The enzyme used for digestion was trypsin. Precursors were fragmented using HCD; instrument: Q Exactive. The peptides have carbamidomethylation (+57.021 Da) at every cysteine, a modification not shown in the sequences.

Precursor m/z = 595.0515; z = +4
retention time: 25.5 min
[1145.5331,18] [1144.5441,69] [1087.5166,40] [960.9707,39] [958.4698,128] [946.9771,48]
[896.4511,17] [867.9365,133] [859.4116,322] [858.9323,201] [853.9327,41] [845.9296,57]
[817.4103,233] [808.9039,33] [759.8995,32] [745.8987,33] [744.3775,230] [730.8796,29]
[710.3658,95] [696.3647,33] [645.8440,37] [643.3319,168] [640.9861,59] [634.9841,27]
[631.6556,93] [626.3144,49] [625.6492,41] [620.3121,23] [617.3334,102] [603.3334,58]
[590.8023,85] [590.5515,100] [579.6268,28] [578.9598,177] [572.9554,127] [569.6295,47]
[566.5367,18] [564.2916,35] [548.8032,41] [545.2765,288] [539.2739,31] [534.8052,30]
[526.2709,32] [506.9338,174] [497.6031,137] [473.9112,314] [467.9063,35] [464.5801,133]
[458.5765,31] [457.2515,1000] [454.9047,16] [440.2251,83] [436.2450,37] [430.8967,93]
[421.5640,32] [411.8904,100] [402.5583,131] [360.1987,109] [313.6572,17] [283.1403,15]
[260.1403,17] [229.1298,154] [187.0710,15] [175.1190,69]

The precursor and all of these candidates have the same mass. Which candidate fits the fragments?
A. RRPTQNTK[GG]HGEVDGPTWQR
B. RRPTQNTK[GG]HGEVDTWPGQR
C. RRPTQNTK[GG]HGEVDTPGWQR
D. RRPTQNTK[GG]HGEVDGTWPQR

B
b and y ion matches: 19 for A, 25 for B, 20 for C and 20 for D.

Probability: 0.99
Fragment assignments: 175.1190 -> y1, 187.0710 -> internal GE, 229.1298 -> y4++, 283.1403 -> internal PGQ, 313.6572 -> y5-NH3++, 360.1987 -> y3, 411.8904 -> b9+++, 430.8967 -> b10+++, 440.2251 -> y4-NH3, 457.2515 -> y4, 473.9112 -> b11+++, 506.9338 -> b12+++, 545.2765 -> b13+++, 548.8032 -> b8++, 578.9598 -> b14+++, 590.5515 -> parent-H2O++++, 590.8023 -> parent-NH3++++, 617.3334 -> b9++, 640.9861 -> b15+++, 643.3319 -> y5, 645.8440 -> b10++, 710.3658 -> b11++, 744.3775 -> y6, 759.8995 -> b12++, 808.9039 -> b13-NH3++, 817.4103 -> b13++, 858.9323 -> b14-H2O++, 859.4116 -> y7, 867.9365 -> b14++, 958.4698 -> y8, 960.9707 -> b15++, 1087.5166 -> y9, 1144.5441 -> y10